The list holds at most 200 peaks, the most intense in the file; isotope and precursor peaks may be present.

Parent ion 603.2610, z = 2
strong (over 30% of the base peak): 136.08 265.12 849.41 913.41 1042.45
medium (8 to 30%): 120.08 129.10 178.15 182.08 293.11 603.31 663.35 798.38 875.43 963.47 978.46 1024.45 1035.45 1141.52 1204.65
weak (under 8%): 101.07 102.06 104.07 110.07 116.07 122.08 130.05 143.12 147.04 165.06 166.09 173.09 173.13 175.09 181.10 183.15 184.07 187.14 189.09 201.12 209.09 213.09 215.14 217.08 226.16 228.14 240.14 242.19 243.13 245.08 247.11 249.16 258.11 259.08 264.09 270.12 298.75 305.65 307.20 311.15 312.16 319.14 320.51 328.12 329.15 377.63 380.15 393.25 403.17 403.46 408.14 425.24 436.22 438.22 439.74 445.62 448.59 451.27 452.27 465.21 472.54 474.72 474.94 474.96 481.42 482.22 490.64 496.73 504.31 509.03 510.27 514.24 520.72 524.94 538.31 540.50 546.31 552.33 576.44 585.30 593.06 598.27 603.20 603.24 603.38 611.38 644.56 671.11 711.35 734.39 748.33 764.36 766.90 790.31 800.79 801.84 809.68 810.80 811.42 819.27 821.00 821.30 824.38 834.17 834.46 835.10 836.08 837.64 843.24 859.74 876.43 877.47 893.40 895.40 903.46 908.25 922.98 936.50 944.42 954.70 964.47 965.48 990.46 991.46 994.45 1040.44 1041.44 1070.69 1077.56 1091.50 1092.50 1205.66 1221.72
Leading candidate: YEDSLREM[+15.9949]F
Reliability: 99%
Formula: C52H76N12O19S; Theoretical neutral mass: 1204.5070 Da; Precursor mass error: +0.3 ppm; Cleavages seen: 8 of 8; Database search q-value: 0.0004
Ion assignments:
| m/z | ion |
|---|---|
| 166.09 | y1 |
| 598.27 | y4 |
| 711.35 | y5 |
| 798.38 | y6 |
| 913.41 | y7 |
| 1042.45 | y8 |
| 293.11 | b2 |
| 408.14 | b3 |
| 764.36 | b6 |
| 893.40 | b7 |
| 1040.44 | b8 |
| 520.72 | b8 2+ |
| 734.39 | y6-CH4SO |
| 849.41 | y7-CH4SO |
| 895.40 | y7-H2O |
| 978.46 | y8-CH4SO |
| 1024.45 | y8-H2O |
| 265.12 | a2 |
| 380.15 | a3 |
| 173.13 | int SL-CO |
| 201.12 | int SL |
| 217.08 | int ED-CO |
| 245.08 | int ED |
| 102.06 | imm(E) |
| 120.08 | imm(F) |
| 136.08 | imm(Y) |
| 1041.44 | b8 isotope |

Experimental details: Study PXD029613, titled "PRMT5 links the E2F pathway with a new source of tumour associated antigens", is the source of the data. Species: Homo sapiens. Experimental condition: strain: HCT116; material: colon cancer cells. No digest: the peptides were measured without adding a protease. Instrument for these spectra: Orbitrap Fusion Lumos.